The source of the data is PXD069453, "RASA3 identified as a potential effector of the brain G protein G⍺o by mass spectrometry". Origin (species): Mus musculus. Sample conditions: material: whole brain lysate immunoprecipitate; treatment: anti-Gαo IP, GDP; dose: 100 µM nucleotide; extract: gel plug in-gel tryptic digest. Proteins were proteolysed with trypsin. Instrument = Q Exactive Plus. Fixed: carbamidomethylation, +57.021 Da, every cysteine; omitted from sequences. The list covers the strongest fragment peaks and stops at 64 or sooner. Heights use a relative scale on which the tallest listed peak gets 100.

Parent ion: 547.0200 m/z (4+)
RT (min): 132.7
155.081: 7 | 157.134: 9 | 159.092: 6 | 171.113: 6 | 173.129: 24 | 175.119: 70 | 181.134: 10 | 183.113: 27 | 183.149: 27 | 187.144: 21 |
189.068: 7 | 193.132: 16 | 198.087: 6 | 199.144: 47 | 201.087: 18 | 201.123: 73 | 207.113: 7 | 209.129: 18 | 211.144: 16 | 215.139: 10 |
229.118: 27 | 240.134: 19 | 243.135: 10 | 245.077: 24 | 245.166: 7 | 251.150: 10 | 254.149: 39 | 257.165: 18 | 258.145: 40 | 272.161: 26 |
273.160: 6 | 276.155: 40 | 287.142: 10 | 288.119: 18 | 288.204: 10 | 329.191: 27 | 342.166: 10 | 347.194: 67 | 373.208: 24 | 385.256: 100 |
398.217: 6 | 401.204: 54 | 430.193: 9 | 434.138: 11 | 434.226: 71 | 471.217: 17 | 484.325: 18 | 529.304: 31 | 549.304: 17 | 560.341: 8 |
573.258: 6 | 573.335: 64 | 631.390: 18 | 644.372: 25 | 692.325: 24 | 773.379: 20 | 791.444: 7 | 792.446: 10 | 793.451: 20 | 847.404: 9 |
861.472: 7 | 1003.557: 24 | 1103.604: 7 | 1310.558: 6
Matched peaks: 175.119 (y1 +R), 288.204 (y2 +L), 385.256 (y3 +P), 193.132 (y3++), 484.325 (y4 +V), 631.390 (y5 +F), 342.166 (b3 +[+42.0106]-ALD), 209.129 (b2-H2O), 199.144 (a2)
What it could be:
1. [+42.0106]-ALDEYYDKHFTEFVPLR | 0.90
PTMs: acetylation on the N-terminus | Molecular formula: C103H145N23O30 | Share of listed intensity explained: 21% | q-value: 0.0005 | Source protein: V-type proton ATPase catalytic subunit A (Atp6v1a, P50516) | Position in protein: 460-476 | Precursor neutral mass: 2184.051 Da | Residues the ladder does not order: A1-D3, E4-E12